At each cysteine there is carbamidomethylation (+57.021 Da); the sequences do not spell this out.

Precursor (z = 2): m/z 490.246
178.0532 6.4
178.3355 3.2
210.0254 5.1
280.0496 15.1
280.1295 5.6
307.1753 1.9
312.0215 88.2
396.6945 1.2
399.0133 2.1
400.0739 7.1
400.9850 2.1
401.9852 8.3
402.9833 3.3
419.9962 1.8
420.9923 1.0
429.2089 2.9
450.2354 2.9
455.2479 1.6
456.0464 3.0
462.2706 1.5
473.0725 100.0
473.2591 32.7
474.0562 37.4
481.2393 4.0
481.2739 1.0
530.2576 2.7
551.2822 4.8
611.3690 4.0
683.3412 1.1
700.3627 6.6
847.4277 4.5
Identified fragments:
* 280.13 = y2 +FN
* 450.24 = y4 +GI
* 551.28 = y5 +T
* 429.21 = b5
* 530.26 = b6 +T
* 700.36 = b8 +GI
* 847.43 = b9 +F
* 683.34 = b8-17
* 481.24 = prec-18^2+
First choice: NSGGLTGIFN
Posterior probability: 90%
PTMs: none | Formula: C42H66N12O15 | Theoretical neutral mass: 978.4771 Da | Share of listed intensity explained: 10% | Cleavages seen: 4 of 9 | Residues whose order the peaks leave open: N1-L5, G7-I8

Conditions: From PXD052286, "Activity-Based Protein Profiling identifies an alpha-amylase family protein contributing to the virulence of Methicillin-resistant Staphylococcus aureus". The origin of the sample is Staphylococcus aureus. Activity-based protein profiling was used to find active retaining glycosidases in methicillin-resistant Staphylococcus aureus as possible drug targets. Live USA300 JE2 cells were labelled with a cocktail of three biotinylated glycosidase probes or with DMSO vehicle, in three biological replicates, and the probe-bound proteins were enriched on streptavidin and identified by LC-MS/MS. Candidate enzymes were then tested by CRISPRi silencing for growth, biofilm formation and virulence. Digestion enzyme: trypsin. How were the spectra acquired? On LTQ Orbitrap, using CID.